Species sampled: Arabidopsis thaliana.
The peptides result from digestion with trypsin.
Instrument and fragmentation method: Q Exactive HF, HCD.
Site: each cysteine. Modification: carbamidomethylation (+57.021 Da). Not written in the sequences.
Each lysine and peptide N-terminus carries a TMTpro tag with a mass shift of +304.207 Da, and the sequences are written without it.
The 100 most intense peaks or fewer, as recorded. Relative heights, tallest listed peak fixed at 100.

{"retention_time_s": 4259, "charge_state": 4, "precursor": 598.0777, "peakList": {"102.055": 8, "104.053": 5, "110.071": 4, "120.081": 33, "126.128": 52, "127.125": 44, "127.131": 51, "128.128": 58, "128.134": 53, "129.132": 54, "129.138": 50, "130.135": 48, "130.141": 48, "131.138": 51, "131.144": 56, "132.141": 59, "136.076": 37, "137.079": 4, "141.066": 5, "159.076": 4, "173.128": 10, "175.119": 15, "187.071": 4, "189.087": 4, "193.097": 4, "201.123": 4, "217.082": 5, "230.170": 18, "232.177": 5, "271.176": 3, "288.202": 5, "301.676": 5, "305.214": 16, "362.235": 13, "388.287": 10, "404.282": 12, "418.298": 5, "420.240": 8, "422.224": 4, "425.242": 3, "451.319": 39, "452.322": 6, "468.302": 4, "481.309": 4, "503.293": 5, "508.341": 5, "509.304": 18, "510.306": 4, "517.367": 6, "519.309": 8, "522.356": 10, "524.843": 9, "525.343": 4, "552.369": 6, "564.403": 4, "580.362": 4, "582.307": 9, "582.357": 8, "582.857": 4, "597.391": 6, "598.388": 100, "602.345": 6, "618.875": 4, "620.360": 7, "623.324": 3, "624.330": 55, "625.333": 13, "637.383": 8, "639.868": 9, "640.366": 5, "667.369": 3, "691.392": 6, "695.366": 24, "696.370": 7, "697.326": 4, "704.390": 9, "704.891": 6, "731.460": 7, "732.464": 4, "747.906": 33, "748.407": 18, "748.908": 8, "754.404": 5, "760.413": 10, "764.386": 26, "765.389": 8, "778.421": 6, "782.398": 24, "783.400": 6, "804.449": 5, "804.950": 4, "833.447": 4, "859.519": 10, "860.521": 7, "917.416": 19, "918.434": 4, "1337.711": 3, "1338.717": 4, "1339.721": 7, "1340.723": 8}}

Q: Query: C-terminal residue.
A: R = arginine.

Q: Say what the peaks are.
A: y1 (175.12), y2 (288.20), y4 (503.29), y5²⁺ (468.30), y6²⁺ (524.84), y7²⁺ (582.36), y8²⁺ (639.87), y9²⁺ (704.39), y10²⁺ (747.91), y11²⁺ (804.45), b1 (362.24), b2 (509.30), b3 (624.33), b4 (695.37), b5 (782.40), y2-NH3 (271.18), b5-H2O (764.39), a2 (481.31), a4 (667.37), a5 (754.40), imm. E (102.06), imm. F (120.08), cleaved tag (305.21), tag reporter (126.13), tag reporter (127.13), tag reporter (127.13), tag reporter (128.13), tag reporter (128.13), tag reporter (129.13), tag reporter (129.14), tag reporter (130.14), tag reporter (130.14), tag reporter (131.14), tag reporter (131.14), tag reporter (132.14), b2 iso1 (510.31), y6²⁺ iso1 (525.34), y7²⁺ iso1 (582.86), b3 iso1 (625.33), y8²⁺ iso1 (640.37), b4 iso1 (696.37), y9²⁺ iso1 (704.89), y10²⁺ iso1 (748.41), y10²⁺ iso2 (748.91), b5-H2O iso1 (765.39), b5 iso1 (783.40), y11²⁺ iso1 (804.95)

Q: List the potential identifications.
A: GFDASLSEDDIKNTLR
Probability: 99%
Competing matches: none found